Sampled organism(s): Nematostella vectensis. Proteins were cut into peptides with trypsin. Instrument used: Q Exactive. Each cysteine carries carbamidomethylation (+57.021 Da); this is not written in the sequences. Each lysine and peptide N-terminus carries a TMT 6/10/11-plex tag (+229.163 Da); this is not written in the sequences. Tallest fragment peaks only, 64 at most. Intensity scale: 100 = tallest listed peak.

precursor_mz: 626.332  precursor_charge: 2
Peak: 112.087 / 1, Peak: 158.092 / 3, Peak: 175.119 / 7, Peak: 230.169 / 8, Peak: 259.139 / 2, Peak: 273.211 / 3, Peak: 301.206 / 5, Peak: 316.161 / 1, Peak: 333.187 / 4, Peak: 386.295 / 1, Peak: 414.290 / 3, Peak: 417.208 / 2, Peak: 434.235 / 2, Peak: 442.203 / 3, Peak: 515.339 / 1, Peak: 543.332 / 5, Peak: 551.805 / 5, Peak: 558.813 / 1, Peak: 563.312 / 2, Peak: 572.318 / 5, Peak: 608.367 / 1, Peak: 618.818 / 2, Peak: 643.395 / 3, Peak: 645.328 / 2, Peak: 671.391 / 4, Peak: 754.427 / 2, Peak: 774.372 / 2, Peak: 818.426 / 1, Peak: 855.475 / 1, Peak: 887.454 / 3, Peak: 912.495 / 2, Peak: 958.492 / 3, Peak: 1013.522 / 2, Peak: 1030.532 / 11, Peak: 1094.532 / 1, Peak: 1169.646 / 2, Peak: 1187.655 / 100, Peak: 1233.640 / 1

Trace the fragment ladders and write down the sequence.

The precursor ion at m/z 626.332 carries charge 2+, so its neutral mass is 1250.649 Da.

y series, C-terminal end first, starting from the mass of water plus a proton (19.018):
y1 175.119: +156.101 = R
y3 333.187: +158.068 = a gap that could be A + S, or G + T
y4 434.235: +101.048 = T
Step from the final y ion to the whole peptide (MH+): 817.42 = an unassigned stretch

b fragments, read from the N-terminus, starting with one proton (1.007):
b1 301.206: +300.199 = A with the terminal +229.16
b2 414.290: +113.084 = L/I
b3 543.332: +129.042 = E
b4 671.391: +128.059 = Q
b5 818.426: +147.035 = M(+15.99)

Together the steps give ALEQM(+15.99)T<gap 158.068>R, with each open stretch written as its mass. Each L may be isoleucine.

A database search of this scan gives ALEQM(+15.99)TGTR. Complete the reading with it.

- GT: calculated 158.069, observed 158.068
Its calculated mass is 1250.649 Da, and the precursor gives 1250.649.

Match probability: 0.99
Fragment assignments:
immonium R-NH3	112.087
y1-NH3	158.092
y1	175.119
intact tag	230.169
y2-NH3	259.139
a1	273.211
b1	301.206
y3-NH3	316.161
y3	333.187
a2	386.295
b2	414.290
y4-NH3	417.208
y4	434.235
a3	515.339
b3	543.332
a4	643.395
y6-CH4SO	645.328
b4	671.391
b5-CH4SO	754.427
y7-CH4SO	774.372
b5	818.426
b6-CH4SO	855.475
y8-CH4SO	887.454
b7-CH4SO	912.495
b7-H2O	958.492